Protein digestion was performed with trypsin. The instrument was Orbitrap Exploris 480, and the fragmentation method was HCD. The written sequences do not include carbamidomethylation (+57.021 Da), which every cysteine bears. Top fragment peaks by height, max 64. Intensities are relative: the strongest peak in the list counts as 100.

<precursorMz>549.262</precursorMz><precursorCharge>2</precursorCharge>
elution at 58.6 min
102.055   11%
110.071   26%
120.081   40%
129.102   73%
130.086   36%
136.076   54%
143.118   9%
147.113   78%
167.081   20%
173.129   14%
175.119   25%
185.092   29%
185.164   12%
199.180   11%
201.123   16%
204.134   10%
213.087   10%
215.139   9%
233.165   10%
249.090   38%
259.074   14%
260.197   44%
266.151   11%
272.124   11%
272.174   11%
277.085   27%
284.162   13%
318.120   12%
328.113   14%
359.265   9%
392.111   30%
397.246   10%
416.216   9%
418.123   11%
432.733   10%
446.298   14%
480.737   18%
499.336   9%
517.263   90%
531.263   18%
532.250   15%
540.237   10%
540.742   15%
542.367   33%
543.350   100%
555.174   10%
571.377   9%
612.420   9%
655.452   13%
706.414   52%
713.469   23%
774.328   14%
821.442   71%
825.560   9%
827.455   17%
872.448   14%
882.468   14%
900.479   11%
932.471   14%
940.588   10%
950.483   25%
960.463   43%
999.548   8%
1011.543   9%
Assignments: y1 at 147.113, y2 at 260.197, y3 at 359.265, y4 at 446.298, y5 at 543.350, y6 at 706.414, y7 at 821.442, y8 at 950.483, b2 at 277.085, b3 at 392.111, b4 at 555.174, y1-H2O at 129.102, y1-NH3 at 130.086, y4-NH3(2+) at 215.139, y8-H2O at 932.471, b2-CH4SO at 213.087, b2-H2O at 259.074, b3-CH4SO at 328.113, b7-CH4SO at 774.328, a2 at 249.090, p-CH4SO(2+) at 517.263, internal PS-H2O at 167.081, internal PS at 185.092, internal PSV-H2O at 266.151, internal PSV at 284.162, internal PSVL at 397.246, imm E at 102.055, imm Y at 136.076
Peptide: M(ox)EDYPSVLK
Assignment confidence: confident, 99%
Also possible: -
PTMs: oxidation on M1
Formula: C48H76N10O17S
Theoretical neutral mass: 1096.5111 Da
Precursor neutral mass: 1096.509 Da